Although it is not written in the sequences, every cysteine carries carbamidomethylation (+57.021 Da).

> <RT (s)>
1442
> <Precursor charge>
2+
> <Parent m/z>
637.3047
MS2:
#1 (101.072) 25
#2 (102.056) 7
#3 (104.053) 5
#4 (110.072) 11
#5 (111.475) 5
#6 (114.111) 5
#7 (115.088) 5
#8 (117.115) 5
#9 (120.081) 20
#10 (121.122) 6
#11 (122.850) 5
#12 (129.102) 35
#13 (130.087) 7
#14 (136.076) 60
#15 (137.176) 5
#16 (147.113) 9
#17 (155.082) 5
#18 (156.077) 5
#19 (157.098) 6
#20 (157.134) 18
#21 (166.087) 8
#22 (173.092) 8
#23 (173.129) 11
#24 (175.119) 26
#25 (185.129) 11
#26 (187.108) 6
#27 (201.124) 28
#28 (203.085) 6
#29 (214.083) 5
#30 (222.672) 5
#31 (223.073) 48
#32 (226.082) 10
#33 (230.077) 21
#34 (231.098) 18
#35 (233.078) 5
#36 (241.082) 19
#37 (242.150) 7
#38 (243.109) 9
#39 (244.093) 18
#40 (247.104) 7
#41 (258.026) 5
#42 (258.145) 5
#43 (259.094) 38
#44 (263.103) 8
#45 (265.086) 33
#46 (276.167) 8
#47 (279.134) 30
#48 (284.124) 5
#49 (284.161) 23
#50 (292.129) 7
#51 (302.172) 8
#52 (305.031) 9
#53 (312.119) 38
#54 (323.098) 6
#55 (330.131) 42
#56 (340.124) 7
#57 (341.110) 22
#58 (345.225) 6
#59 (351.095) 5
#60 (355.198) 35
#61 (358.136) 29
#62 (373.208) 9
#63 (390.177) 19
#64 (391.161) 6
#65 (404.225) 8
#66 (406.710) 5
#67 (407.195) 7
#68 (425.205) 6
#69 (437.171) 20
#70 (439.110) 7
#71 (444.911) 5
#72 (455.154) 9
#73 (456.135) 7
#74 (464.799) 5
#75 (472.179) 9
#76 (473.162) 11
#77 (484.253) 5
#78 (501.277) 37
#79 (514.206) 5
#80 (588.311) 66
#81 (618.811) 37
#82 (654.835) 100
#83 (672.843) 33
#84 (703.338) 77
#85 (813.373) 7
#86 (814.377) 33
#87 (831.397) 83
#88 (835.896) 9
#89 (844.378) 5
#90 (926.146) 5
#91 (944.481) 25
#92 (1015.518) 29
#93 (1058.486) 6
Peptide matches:
1. EEALQDSPQTR: 99%
Mods: none
Elemental formula: C51H84N16O22
Calculated mass: 1272.5946 Da
Precursor mass error: +0.2 ppm
Measured neutral mass: 1272.595 Da
Peak assignments: y1 at 175.119, y2 at 276.167, y3 at 404.225, y4 at 501.277, y5 at 588.311, y6 at 703.338, y7 at 831.397, y8 at 944.481, y9 at 1015.518, b2 at 259.094, b3 at 330.131, y4-NH3 at 484.253, y7-NH3 at 814.377, y7-H2O 2+ at 407.195, b2-H2O at 241.082, b3-H2O at 312.119, b4-H2O at 425.205, a1 at 102.056, a2 at 231.098, imm. Q at 101.072

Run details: Organism of origin: Homo sapiens. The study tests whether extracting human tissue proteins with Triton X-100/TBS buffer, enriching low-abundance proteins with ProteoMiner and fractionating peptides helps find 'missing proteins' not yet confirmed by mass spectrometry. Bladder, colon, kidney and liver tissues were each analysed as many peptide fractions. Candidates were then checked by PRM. Sample details: material: kidney tissue; method: LC-MS/MS, Q Exactive HF. Fragmentation by HCD.